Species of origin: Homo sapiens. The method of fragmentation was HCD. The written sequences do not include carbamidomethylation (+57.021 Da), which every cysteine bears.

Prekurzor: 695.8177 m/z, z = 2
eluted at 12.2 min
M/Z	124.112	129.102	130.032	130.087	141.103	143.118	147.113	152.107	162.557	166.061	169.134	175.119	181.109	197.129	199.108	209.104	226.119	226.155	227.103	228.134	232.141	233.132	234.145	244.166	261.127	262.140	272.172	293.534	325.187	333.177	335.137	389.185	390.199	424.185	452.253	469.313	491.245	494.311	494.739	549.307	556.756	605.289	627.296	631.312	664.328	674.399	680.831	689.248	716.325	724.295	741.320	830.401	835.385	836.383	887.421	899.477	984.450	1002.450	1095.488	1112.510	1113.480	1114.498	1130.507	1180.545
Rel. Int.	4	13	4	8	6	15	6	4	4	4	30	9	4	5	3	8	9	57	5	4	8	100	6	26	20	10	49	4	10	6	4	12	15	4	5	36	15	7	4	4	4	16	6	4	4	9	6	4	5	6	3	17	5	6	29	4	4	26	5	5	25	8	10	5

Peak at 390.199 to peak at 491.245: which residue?
They sit 101.046 apart, and that matches threonine (T) (residue mass 101.048).

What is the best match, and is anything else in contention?
1. M(+15.99)IQDGPQNTGADK (almost certain, 99%)

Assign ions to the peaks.
y1-18 = 129.102, y1-17 = 130.087, y1 = 147.113, b2-64 = 197.129, internal-PQ = 226.119, a2 = 233.132, b2 = 261.127, y2 = 262.140, b3-64 = 325.187, y3 = 333.177, b3 = 389.185, y4 = 390.199, y5 = 491.245, y11-18^2 = 556.756, y6 = 605.289, y7-17 = 716.325, y8 = 830.401, y9 = 887.421, y10 = 1002.450, y11-17 = 1113.480, y11 = 1130.507

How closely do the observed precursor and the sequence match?
The deviation from the calculated m/z of 695.8170 is +1.0 ppm.